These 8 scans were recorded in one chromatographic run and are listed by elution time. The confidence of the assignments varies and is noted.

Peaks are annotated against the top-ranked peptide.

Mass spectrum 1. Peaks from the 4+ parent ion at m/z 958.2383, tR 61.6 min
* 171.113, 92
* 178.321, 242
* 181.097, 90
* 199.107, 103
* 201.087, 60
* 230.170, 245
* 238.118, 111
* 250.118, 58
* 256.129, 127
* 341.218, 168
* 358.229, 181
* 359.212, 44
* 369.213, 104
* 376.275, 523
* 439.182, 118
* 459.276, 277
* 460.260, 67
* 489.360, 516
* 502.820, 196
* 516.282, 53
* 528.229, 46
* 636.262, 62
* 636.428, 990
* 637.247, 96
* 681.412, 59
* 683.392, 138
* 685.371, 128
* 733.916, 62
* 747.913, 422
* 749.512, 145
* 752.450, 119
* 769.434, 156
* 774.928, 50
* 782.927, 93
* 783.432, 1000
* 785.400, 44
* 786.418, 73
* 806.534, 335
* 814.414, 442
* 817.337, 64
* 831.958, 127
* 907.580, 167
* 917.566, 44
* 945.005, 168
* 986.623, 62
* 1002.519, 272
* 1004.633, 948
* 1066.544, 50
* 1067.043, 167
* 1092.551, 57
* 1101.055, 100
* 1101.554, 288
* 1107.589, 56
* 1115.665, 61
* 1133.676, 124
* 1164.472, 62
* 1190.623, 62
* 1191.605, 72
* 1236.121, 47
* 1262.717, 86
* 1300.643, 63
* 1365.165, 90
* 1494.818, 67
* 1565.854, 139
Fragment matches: {"y1": 376.28, "y2": 489.36, "y3": 636.43, "y4": 749.51, "y5": 806.53, "y6": 907.58, "y7": 1004.63, "y7^2": 502.82, "y8": 1133.68, "y9": 1262.72, "b1": 358.23, "b2": 459.28, "b4": 685.37, "b5": 814.41, "b8^2": 683.39, "b9": 1494.82, "b9^2": 747.91, "b10": 1565.85, "b10^2": 783.43, "b11^2": 831.96, "b13^2": 945.01, "b14^2": 1002.52, "b15^2": 1066.54, "y7-H2O": 986.62, "y8-H2O": 1115.67, "b16-H3PO4^2": 1101.06, "a5": 786.42, "int(GI)": 171.11, "int(TP-H2O)": 181.10, "int(TP)": 199.11, "int(EA)": 201.09, "int(PTG-H2O)": 238.12, "int(PTG)": 256.13, "int(PTGI)": 369.21, "int(PPED)": 439.18, "int(PTGIF)": 516.28, "int(PTAEE)": 528.23, "int(EPPK[TMT6plex])": 681.41, "int(PPK[TMT6plex]EA)": 752.45, "cleaved tag": 230.17}
Possible peptides:
- [TMT6plex]-QTPEEPPK[TMT6plex]EAPPEDQS[Phospho]PTAEEPTGIFLK[TMT6plex]	95%
Modifications: a TMT 6/10/11-plex tag on the N-terminus, a TMT 6/10/11-plex tag on K8, phosphorylation on S16 and a TMT 6/10/11-plex tag on K28
Formula: C159[13C]12H269N35[15N]3O58P
Mass error: -2.0 ppm
Explained intensity: 80%
Observed mass: 3828.924 Da

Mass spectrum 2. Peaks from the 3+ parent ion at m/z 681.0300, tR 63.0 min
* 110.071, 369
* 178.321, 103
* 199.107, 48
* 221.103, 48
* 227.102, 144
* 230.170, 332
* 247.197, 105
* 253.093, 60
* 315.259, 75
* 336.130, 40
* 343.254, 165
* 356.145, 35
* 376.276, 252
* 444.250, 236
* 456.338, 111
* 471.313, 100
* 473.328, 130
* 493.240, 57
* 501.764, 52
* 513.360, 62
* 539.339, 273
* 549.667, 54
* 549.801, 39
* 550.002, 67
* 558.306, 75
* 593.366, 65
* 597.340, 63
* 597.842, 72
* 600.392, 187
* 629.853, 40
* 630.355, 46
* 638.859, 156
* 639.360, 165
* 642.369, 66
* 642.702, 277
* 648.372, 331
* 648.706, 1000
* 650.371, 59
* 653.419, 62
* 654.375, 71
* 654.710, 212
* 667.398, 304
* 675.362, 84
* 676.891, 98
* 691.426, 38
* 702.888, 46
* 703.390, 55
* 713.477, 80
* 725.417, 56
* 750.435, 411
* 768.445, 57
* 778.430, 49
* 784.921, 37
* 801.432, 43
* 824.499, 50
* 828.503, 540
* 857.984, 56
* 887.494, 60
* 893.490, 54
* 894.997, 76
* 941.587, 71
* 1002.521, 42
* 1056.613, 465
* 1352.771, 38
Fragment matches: {"y1": 376.28, "y2": 539.34, "y3": 667.40, "y5^2": 493.24, "b1": 343.25, "b2": 456.34, "b3": 513.36, "b4": 600.39, "b5": 713.48, "b6": 828.50, "b7": 941.59, "b8": 1056.61, "b9^2": 597.34, "y3-NH3": 650.37, "y4-H3PO4": 750.44, "y5-H3PO4": 887.49, "y5-H3PO4^2": 444.25, "y6-H3PO4": 1002.52, "y6-H3PO4^2": 501.76, "y7-H3PO4^2": 558.31, "b10-H3PO4^2": 638.86, "b11-H3PO4^2": 702.89, "a1": 315.26, "p-H3PO4^3": 648.37, "p-NH3^3": 675.36, "int(DH)": 253.09, "imm H": 110.07, "cleaved tag": 230.17, "b9^2 isotope": 597.84, "b10-H3PO4^2 isotope": 639.36, "b11-H3PO4^2 isotope": 703.39}
Possible peptides:
- [TMT6plex]-LLGSIDIDHT[Phospho]QYK[TMT6plex]	99%
Modifications: a TMT 6/10/11-plex tag on the N-terminus, phosphorylation on T10 and a TMT 6/10/11-plex tag on K13
Formula: C83[13C]8H148N19[15N]2O29P
Mass error: -0.8 ppm
Explained intensity: 61%
Observed mass: 2040.068 Da

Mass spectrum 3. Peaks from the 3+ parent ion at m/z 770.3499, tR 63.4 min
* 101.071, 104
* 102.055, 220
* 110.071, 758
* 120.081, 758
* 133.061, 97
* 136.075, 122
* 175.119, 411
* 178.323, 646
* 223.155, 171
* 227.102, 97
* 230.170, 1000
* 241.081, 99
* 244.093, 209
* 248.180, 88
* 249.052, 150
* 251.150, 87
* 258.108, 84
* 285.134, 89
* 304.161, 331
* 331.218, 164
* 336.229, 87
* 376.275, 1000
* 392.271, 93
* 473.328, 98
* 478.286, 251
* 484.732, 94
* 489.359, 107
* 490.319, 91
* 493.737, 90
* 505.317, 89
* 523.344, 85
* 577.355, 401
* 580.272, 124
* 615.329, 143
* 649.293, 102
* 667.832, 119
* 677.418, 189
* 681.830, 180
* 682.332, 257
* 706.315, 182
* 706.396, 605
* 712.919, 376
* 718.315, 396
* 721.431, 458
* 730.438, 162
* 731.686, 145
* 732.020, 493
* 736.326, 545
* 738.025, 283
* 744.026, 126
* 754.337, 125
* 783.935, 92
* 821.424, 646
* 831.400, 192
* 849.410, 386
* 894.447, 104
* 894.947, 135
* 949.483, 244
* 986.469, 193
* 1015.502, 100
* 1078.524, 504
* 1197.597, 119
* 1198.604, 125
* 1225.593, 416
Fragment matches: {"y1": 175.12, "y2": 304.16, "y4": 580.27, "b1": 331.22, "b2": 478.29, "b3": 577.36, "b4": 706.40, "b5": 821.42, "b6": 949.48, "b7": 1078.52, "b8": 1225.59, "b9^2": 681.83, "y5-H3PO4": 649.29, "y6-H3PO4": 736.33, "y7-H3PO4": 849.41, "y8-H3PO4": 986.47, "y8-H3PO4^2": 493.74, "a8": 1197.60, "int(HI-CO)": 223.16, "int(DQ)": 244.09, "int(HI)": 251.15, "int(QE)": 258.11, "int(FH)": 285.13, "imm Q": 101.07, "imm E": 102.06, "imm H": 110.07, "imm F": 120.08, "cleaved tag": 230.17, "b9^2 isotope": 682.33, "a8 isotope": 1198.60}
Possible peptides:
- [TMT6plex]-TFVEDQEFHISS[Phospho]FEER	90%
- [TMT6plex]-TFVEDQEFHIS[Phospho]SFEER	5%
Modifications: a TMT 6/10/11-plex tag on the N-terminus and phosphorylation on S12
Formula: C97[13C]4H147N23[15N]O36P
Mass error: +1.2 ppm
Explained intensity: 58%
Observed mass: 2308.028 Da

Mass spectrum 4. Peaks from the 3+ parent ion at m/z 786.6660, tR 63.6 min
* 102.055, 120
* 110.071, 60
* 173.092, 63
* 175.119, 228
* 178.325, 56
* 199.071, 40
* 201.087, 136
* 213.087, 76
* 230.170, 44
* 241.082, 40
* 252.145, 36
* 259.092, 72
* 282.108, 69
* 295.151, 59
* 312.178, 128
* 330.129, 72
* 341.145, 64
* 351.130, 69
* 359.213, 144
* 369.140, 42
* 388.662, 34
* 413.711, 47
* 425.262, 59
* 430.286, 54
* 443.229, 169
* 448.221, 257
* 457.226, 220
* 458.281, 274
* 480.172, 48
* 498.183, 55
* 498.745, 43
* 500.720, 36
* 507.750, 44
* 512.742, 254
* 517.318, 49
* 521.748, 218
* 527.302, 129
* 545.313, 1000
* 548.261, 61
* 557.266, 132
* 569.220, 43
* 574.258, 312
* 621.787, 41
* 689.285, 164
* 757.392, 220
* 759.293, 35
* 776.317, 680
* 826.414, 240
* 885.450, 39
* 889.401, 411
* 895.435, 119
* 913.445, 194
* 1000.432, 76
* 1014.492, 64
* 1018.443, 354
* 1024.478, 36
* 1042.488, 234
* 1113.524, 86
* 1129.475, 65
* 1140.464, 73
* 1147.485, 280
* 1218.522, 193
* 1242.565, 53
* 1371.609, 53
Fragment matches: {"y1": 175.12, "y2": 312.18, "y3": 425.26, "y4": 574.26, "y5": 689.29, "y6": 776.32, "y6^2": 388.66, "y7": 889.40, "y8": 1018.44, "y9": 1147.49, "y10": 1218.52, "b1": 359.21, "b2": 458.28, "b3": 545.31, "b5": 757.39, "b8": 1140.46, "y2-NH3": 295.15, "y6-NH3": 759.29, "y8-H2O": 1000.43, "y8-H2O^2": 500.72, "y9-H2O": 1129.48, "b3-H2O": 527.30, "b6-H3PO4": 826.41, "b7-H3PO4": 913.45, "b8-H3PO4": 1042.49, "b9-H3PO4": 1113.52, "b10-H3PO4": 1242.57, "b11-H3PO4": 1371.61, "a2": 430.29, "a3": 517.32, "int(EA-CO)": 173.09, "int(EA)": 201.09, "int(PD)": 213.09, "int(EE-H2O)": 241.08, "int(EE)": 259.09, "int(EAE)": 330.13, "imm E": 102.06, "imm H": 110.07, "cleaved tag": 230.17}
Possible peptides:
- [TMT6plex]-EVSPDS[Phospho]SEAEELSDC[Methylthio]LHR	90%
- [TMT6plex]-EVSPDSS[Phospho]EAEELSDC[Methylthio]LHR	10%
Modifications: a TMT 6/10/11-plex tag on the N-terminus, phosphorylation on S6 and methylthio (MMTS) blocking on C15
Formula: C89[13C]4H150N24[15N]O40PS2
Mass error: +0.3 ppm
Explained intensity: 74%
Observed mass: 2356.976 Da

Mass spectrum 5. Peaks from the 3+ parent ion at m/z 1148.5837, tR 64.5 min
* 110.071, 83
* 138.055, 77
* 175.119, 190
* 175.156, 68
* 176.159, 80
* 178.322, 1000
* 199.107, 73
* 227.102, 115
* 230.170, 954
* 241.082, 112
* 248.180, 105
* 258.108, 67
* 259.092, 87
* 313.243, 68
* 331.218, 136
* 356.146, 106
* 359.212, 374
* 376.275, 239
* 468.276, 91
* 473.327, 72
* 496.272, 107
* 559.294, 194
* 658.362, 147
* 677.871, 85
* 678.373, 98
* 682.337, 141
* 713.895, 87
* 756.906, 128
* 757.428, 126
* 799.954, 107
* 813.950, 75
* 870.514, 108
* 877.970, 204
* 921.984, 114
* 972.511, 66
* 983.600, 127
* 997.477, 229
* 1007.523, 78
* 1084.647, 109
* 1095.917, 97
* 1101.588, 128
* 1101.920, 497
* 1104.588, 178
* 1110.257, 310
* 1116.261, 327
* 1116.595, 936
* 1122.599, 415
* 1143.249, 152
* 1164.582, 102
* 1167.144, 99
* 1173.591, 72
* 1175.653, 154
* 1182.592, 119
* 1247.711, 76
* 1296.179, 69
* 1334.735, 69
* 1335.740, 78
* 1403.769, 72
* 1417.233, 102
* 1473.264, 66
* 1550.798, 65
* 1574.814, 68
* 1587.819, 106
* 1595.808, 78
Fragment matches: {"y1": 175.12, "y5": 559.29, "y6": 658.36, "y7": 757.43, "y8": 870.51, "y9": 983.60, "y10": 1084.65, "y11": 1247.71, "y12": 1334.74, "b1": 359.21, "b2": 496.27, "b4": 682.34, "b7": 997.48, "b8^2": 677.87, "b10^2": 756.91, "b12^2": 877.97, "y13-H3PO4": 1403.77, "a1": 331.22, "a2": 468.28, "imm H": 110.07, "cleaved tag": 230.17, "b8^2 isotope": 678.37, "y12 isotope": 1335.74}
Possible peptides:
- [TMT6plex]-EHGESLDK[TMT6plex]ASIESTS[Phospho]SYTLLVVGNVNR	65%
- [TMT6plex]-EHGESLDK[TMT6plex]ASIES[Phospho]TSSYTLLVVGNVNR	15%
- [TMT6plex]-EHGESLDK[TMT6plex]ASIEST[Phospho]SSYTLLVVGNVNR	10%
- [TMT6plex]-EHGESLDK[TMT6plex]ASIESTSS[Phospho]YTLLVVGNVNR	10%
Observed mass: 3442.729 Da

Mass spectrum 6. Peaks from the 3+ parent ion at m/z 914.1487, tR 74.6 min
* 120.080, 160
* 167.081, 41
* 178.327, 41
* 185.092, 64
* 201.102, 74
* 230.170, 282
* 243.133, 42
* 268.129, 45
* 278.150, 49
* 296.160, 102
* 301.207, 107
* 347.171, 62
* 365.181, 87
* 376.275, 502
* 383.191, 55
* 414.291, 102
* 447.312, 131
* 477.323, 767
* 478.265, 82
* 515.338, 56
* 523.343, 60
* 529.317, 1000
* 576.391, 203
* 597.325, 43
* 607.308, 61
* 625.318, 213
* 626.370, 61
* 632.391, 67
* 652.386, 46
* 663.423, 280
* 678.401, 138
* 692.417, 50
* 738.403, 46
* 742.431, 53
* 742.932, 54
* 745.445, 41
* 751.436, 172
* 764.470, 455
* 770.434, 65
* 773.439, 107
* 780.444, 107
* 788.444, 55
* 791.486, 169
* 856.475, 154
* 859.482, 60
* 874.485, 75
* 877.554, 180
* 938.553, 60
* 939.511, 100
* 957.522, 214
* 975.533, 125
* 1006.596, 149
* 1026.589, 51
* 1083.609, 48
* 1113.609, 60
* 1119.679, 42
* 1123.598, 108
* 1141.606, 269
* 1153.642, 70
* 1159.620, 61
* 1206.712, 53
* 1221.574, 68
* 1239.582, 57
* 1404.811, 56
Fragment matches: {"y1": 376.28, "y2": 477.32, "y3": 576.39, "y4": 663.42, "y5": 764.47, "y6": 877.55, "y7": 1006.60, "y8": 1119.68, "y9": 1206.71, "y11": 1404.81, "y12^2": 751.44, "b1": 301.21, "b2": 414.29, "b3": 529.32, "b4": 626.37, "b5": 773.44, "b6": 874.49, "b7": 975.53, "b9": 1239.58, "y12-H2O^2": 742.43, "b6-H2O": 856.48, "b7-H2O": 957.52, "b9-H3PO4": 1141.61, "b9-H2O": 1221.57, "a5": 745.45, "int(LE)": 243.13, "int(PPT-H2O)": 278.15, "int(PPT)": 296.16, "int(PPTS)": 383.19, "int(PPTSLE)": 625.32, "imm F": 120.08, "cleaved tag": 230.17, "y12-H2O^2 isotope": 742.93}
Possible peptides:
- [TMT6plex]-ALDPFTTPS[Phospho]PPTSLEITSVTK[TMT6plex]	85%
- [TMT6plex]-ALDPFTT[Phospho]PSPPTSLEITSVTK[TMT6plex]	15%
Modifications: a TMT 6/10/11-plex tag on the N-terminus, phosphorylation on S9 and a TMT 6/10/11-plex tag on K21
Formula: C115[13C]8H201N24[15N]2O41P
Mass error: -5.3 ppm
Explained intensity: 74%
Observed mass: 2739.424 Da

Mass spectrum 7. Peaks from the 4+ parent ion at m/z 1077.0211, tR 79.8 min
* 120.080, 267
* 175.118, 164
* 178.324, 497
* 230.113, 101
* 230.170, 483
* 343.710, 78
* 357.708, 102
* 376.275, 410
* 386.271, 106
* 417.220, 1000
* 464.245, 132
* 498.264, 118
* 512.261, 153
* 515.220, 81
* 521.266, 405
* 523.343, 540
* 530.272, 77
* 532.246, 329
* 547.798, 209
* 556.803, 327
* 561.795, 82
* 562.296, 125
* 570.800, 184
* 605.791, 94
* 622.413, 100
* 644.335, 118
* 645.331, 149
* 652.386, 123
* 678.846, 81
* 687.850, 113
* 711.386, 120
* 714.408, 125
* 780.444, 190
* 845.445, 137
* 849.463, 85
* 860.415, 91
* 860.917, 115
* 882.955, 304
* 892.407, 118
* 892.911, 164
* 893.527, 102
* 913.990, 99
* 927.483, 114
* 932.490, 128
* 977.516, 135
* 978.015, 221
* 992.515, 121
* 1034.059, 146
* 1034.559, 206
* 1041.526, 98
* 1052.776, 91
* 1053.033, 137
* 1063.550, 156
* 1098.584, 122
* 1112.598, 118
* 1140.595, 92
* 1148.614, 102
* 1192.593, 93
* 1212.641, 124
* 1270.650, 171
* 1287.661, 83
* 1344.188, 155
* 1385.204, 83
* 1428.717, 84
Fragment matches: {"y1": 175.12, "y3": 417.22, "y4": 532.25, "y5": 645.33, "y7": 845.45, "y8": 992.52, "y9": 1063.55, "y10": 1192.59, "y14^2": 977.52, "y15^2": 1034.06, "y17^2": 1148.61, "y18^2": 1212.64, "b1": 386.27, "b5": 714.41, "b5^2": 357.71, "y4-NH3": 515.22, "b8-H3PO4": 927.48, "b8-H3PO4^2": 464.25, "b9-H3PO4": 1041.53, "b9-H3PO4^2": 521.27, "b10-H3PO4": 1140.60, "b10-H3PO4^2": 570.80, "b11-H3PO4": 1287.66, "b11-H3PO4^2": 644.34, "b12-H3PO4^2": 687.85, "int(QT)": 230.11, "imm F": 120.08, "cleaved tag": 230.17, "y14^2 isotope": 978.02, "y15^2 isotope": 1034.56}
Possible peptides:
- [TMT6plex]-RAGAEGSS[Phospho]NVFSM[Oxidation]FDQTQIQEFK[TMT6plex]EAFTVIDQNR	65%
- [TMT6plex]-RAGAEGS[Phospho]SNVFSM[Oxidation]FDQTQIQEFK[TMT6plex]EAFTVIDQNR	35%
Observed mass: 4304.055 Da

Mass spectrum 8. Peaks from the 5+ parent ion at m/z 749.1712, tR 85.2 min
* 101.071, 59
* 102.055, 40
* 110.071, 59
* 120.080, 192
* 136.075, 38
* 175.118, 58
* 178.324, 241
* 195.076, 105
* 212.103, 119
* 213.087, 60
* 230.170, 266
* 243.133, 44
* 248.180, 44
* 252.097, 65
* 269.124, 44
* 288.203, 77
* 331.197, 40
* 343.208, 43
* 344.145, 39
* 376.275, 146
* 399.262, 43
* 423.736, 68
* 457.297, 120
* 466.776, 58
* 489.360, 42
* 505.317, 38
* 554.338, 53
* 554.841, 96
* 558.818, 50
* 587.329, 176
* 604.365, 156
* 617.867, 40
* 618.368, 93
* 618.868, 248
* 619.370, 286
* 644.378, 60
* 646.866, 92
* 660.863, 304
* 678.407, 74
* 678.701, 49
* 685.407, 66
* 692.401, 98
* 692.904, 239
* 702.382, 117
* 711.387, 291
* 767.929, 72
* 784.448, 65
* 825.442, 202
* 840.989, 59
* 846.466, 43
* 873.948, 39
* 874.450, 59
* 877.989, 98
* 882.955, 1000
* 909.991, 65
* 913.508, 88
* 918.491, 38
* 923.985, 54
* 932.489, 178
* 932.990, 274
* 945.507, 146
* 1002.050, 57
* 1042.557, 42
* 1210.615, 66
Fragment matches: {"y1": 175.12, "y3": 343.21, "y5^2": 399.26, "b3": 457.30, "b4": 604.37, "b7": 846.47, "y12-H3PO4^2": 784.45, "y13-H3PO4^2": 840.99, "imm Q": 101.07, "imm E": 102.06, "imm H": 110.07, "imm F": 120.08, "cleaved tag": 230.17}
Possible peptides:
- [TMT6plex]-GIGFGQGAGC[Methylthio]LSTDTGEHLGLQFQQS[Phospho]PK[TMT6plex]PAR	90%
Modifications: a TMT 6/10/11-plex tag on the N-terminus, methylthio (MMTS) blocking on C10, phosphorylation on S26 and a TMT 6/10/11-plex tag on K28
Formula: C153[13C]8H256N43[15N]2O51PS2
Mass error: -0.4 ppm
Explained intensity: 16%
Observed mass: 3740.820 Da

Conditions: In terms of species, the sample is from Mus musculus. Conditions of this sample: strain: C57BL/6J; material: quadriceps muscle; extract: TiO2 phosphopeptide enrichment (acetyl-lysine flow-through); sex: female; mixed groups: young, aged, aged + Corylin, pooled reference. Protease: trypsin. Instrument of acquisition: Orbitrap Fusion Lumos.